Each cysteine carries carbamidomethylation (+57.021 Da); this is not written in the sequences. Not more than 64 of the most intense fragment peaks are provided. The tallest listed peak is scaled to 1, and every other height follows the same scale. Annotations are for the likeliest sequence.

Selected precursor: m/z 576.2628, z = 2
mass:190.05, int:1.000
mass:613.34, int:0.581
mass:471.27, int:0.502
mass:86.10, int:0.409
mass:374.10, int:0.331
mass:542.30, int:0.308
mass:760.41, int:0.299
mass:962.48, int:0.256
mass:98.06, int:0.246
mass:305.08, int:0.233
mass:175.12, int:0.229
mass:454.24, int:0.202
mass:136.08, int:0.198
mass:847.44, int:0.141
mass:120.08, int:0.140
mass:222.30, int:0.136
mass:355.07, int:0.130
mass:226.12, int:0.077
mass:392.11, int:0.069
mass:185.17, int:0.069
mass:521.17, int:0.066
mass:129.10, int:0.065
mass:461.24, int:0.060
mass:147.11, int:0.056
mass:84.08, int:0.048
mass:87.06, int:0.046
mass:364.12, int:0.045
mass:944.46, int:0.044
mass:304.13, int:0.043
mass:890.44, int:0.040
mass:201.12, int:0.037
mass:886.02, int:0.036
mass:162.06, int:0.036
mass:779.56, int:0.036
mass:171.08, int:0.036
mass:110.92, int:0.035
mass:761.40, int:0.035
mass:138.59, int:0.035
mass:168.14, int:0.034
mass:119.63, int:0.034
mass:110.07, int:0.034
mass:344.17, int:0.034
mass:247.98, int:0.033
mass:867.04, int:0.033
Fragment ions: {"175.12": "y_1 +R", "471.27": "y_4 +PQA", "542.30": "y_5 +A", "613.34": "y_6 +A", "760.41": "y_7 +F", "847.44": "y_8 +S", "962.48": "y_9 +D", "190.05": "b_1 +(ac)-M(ox)", "305.08": "b_2 +D", "392.11": "b_3 +S", "454.24": "y_4-NH3", "944.46": "y_9-H2O", "374.10": "b_3-H2O", "521.17": "b_4-H2O", "162.06": "a_1", "364.12": "a_3", "226.12": "internal PQ", "120.08": "F immonium"}
Proposed sequence: (ac)-M(ox)DSFAAPQAR
Estimated probability: 99%
Share of listed intensity explained: 70%; Cleavages seen: 7 of 9; Species: Sordaria macrospora; Order taken from the database: P7-A9

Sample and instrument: Sampled organism(s): Sordaria macrospora. Sample details: genotype: wild type; medium: SWG medium. Proteins were cut into peptides with trypsin. Acquired on Q Exactive HF with HCD.